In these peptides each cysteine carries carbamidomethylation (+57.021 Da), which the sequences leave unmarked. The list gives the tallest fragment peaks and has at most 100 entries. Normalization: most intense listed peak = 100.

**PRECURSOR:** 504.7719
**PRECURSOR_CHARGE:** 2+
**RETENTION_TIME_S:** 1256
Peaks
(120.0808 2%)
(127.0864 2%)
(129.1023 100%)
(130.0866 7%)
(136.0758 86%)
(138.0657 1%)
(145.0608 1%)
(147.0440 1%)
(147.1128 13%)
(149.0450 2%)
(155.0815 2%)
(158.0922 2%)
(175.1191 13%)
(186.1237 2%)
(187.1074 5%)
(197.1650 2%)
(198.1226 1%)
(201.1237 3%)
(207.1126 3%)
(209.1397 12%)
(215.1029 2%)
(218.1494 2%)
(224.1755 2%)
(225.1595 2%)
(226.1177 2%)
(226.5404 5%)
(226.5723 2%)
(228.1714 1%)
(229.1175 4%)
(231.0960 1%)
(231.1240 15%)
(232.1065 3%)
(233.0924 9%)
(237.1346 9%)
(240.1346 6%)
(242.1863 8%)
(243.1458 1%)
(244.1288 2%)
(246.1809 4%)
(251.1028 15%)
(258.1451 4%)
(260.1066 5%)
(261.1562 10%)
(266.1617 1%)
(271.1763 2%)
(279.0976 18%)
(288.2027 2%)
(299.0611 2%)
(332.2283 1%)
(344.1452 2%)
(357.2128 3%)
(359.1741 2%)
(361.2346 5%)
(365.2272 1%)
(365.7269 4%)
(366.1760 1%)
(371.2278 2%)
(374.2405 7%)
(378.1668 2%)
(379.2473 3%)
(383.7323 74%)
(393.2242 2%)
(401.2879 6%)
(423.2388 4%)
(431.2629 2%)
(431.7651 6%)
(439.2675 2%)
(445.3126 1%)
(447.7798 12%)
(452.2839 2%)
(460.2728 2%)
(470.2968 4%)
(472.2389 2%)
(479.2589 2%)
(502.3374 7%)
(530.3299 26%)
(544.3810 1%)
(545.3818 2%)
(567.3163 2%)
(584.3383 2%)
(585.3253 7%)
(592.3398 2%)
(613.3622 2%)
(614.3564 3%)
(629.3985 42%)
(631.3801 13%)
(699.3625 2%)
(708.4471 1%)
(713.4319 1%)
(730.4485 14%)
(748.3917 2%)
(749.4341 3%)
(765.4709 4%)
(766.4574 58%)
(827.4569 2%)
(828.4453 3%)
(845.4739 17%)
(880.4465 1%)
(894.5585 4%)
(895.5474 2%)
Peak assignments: 147.1128 y1, 261.1562 y2, 374.2405 y3, 502.3374 y4, 631.3801 y5, 730.4485 y6, 365.7269 y6++, 845.4739 y7, 423.2388 y7++, 279.0976 b2, 378.1668 b3, 748.3917 b6, 129.1023 y1-H2O, 130.0866 y1-NH3, 243.1458 y2-H2O, 244.1288 y2-NH3, 357.2128 y3-NH3, 613.3622 y5-H2O, 614.3564 y5-NH3, 827.4569 y7-H2O, 828.4453 y7-NH3, 251.1028 a2, 344.1452 int. DVE, 371.2278 int. EKI, 470.2968 int. VEKI, 472.2389 int. DVEK, 136.0758 imm Y
Peptide: YDVEKINK (99%)
PTMs: none
Precursor error: +0.5 ppm
Backbone bonds with an ion: 7 of 7
From protein: ATP-dependent zinc metalloprotease FtsH (ftsH, H9UAJ7)
Position in protein: 82-89
Protein's organism: Fervidobacterium pennivorans
Precursor neutral mass: 1007.529 Da
Looks chimeric with: IKHVEIIR, 2+, precursor 504.32. Ions: 175.1191 y1, 242.1863 b2, 288.2027 y2, 379.2473 b3, 401.2879 y3, 530.3299 y4, 629.3985 y5, 766.4574 y6, 894.5585 y7

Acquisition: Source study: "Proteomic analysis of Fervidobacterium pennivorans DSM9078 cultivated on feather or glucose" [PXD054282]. In terms of species, the sample is from Fervidobacterium pennivorans DSM 9078. The protein sample was treated with trypsin for digestion. Measured on Orbitrap Exploris 480.